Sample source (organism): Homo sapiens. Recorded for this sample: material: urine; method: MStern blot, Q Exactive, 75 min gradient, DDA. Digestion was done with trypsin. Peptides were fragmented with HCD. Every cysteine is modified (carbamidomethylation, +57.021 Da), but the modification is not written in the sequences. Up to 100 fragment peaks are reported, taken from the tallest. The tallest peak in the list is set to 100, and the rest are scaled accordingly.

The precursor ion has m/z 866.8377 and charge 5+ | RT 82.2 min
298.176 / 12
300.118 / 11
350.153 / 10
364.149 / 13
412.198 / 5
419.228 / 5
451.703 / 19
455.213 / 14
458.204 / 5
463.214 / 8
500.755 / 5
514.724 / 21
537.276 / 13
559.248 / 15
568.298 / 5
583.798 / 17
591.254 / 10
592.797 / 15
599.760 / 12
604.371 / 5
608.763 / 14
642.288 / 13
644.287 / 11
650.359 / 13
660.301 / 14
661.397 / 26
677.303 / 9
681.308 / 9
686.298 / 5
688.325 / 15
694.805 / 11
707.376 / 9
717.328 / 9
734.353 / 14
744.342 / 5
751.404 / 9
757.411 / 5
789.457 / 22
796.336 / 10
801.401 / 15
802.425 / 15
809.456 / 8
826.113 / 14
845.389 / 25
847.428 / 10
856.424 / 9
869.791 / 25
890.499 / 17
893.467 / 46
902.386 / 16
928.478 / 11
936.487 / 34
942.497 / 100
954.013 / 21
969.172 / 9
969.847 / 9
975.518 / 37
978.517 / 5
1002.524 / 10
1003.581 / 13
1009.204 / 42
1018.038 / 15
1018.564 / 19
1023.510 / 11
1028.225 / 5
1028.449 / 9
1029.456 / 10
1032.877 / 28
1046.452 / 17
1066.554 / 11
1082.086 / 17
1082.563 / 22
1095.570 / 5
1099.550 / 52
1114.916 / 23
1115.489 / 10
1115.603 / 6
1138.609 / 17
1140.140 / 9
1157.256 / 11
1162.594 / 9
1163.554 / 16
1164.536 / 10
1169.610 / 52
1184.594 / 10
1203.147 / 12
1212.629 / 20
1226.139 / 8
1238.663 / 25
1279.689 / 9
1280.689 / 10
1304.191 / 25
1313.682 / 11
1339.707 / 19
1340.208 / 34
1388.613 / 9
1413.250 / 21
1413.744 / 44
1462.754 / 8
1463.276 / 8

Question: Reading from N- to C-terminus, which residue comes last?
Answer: It is arginine (R).

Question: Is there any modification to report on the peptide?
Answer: The answer is no.

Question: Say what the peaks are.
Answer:
m/z 604.371: y5
m/z 661.397: y6 +G
m/z 789.457: y7 +Q
m/z 890.499: y8 +T
m/z 1003.581: y9 +L
m/z 1279.689: y11 +FE
m/z 954.013: y16 2+
m/z 1018.038: y17 2+ +K
m/z 1082.086: y18 2+ +Q
m/z 1138.609: y19 2+ +L
m/z 1203.147: y20 2+ +E
m/z 802.425: y20 3+
m/z 1238.663: y21 2+ +A
m/z 826.113: y21 3+
m/z 1304.191: y22 2+ +M
m/z 869.791: y22 3+
m/z 1339.707: y23 2+ +A
m/z 893.467: y23 3+
m/z 1413.250: y24 2+ +F
m/z 942.497: y24 3+
m/z 1462.754: y25 2+ +V
m/z 975.518: y25 3+
m/z 1009.204: y26 3+ +T
m/z 1032.877: y27 3+ +A
m/z 1066.554: y28 3+ +T
m/z 1095.570: y29 3+ +S
m/z 1162.594: y32 3+ +GSG
m/z 298.176: b3 +TPV
m/z 458.204: b4 +C
m/z 559.248: b5 +T
m/z 660.301: b6 +T
m/z 717.328: b7 +G
m/z 845.389: b8 +Q
m/z 902.386: b9 +G
m/z 1046.452: b11 +SG
m/z 1115.603: y10-NH3
m/z 642.288: b6-H2O
m/z 1028.449: b11-H2O
m/z 1115.489: b12-H2O
m/z 1388.613: b15-H2O
m/z 350.153: int(FAM)
m/z 419.228: int(ATVF)
m/z 1029.456: b11-H2O isotope
m/z 1280.689: y11 isotope
m/z 1340.208: y23 2+ isotope
m/z 1413.744: y24 2+ isotope

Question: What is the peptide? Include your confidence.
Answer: TPVCTTGQGSGSTATVFAMAELQKGERVWFELTQGSITKR (prob. 0.95)

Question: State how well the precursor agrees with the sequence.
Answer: We calculate m/z 866.8377, so the error is 0.0 ppm.

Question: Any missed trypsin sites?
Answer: The chain stayed uncut after K24, R27 and K39, which makes 3.

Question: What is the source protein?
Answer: Multimerin-2 (MMRN2, Q9H8L6), residues 895 to 934.

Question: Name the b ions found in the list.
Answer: b3, b4, b5, b6, b7, b8, b9 and b11.